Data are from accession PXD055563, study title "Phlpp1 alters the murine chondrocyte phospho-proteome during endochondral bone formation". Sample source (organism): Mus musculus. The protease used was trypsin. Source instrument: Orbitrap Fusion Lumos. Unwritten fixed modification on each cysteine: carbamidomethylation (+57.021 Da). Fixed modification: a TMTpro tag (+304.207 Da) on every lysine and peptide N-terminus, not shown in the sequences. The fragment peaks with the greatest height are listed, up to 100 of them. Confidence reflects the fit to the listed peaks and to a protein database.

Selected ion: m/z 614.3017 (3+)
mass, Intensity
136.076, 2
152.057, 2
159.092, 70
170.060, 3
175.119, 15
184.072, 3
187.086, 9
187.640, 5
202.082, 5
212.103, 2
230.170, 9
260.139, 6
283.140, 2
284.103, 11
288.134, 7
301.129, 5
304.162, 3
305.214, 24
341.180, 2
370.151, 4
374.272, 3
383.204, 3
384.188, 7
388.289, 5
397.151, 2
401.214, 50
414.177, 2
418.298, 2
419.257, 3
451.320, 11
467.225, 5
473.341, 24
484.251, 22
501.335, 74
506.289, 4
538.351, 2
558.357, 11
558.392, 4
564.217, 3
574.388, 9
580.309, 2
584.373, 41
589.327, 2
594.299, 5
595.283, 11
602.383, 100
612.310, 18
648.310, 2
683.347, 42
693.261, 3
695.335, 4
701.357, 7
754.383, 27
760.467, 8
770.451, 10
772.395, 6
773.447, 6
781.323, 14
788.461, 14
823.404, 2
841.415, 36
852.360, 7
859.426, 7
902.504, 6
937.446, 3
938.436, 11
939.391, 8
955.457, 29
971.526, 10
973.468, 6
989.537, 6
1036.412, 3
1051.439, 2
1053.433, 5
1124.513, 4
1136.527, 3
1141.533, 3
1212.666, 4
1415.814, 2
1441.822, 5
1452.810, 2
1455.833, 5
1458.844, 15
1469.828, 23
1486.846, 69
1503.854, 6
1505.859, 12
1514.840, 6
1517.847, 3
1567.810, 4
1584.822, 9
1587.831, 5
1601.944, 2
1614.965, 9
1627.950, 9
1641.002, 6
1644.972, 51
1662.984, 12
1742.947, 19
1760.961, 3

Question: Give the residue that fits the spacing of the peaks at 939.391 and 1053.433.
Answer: The interval measures 114.042 and matches asparagine (N), residue mass 114.043.

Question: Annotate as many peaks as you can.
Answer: y1 at 175.119; y2 at 304.162; y3 at 401.214; y6 at 781.323; y7 at 852.360; y8 at 939.391; y9 at 1053.433; b2 at 501.335; b3 at 602.383; b4 at 788.461; b5 at 902.504; b6 at 989.537; y3-18 at 383.204; y3-17 at 384.188; y4-98 at 484.251; y4-18 at 564.217; y5-98 at 612.310; y5-17 at 693.261; y6-98 at 683.347; y7-98 at 754.383; y8-98 at 841.415; y9-98 at 955.457; y9-17 at 1036.412; y10-98 at 1141.533; b3-18 at 584.373; b4-18 at 770.451; b6-18 at 971.526; a1 at 374.272; a2 at 473.341; a3 at 574.388; a4 at 760.467; internal NS-18 at 184.072; internal NS at 202.082; internal TW-28 at 260.139; internal TW at 288.134; internal WN at 301.129; immonium W at 159.092; tag ion at 305.214

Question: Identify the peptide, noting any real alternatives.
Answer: PVTWNSAAQT(ph)PER
ID confidence: 0.99

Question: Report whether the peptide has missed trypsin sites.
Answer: Zero.

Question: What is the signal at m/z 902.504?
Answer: Ion: b5. m/z: 902.504. Corresponds to the first 5 residues (PVTWN), charge 1+.

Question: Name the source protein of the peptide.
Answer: Raftlin-2 (Rftn2, Q8CHX7), residues 399 to 411.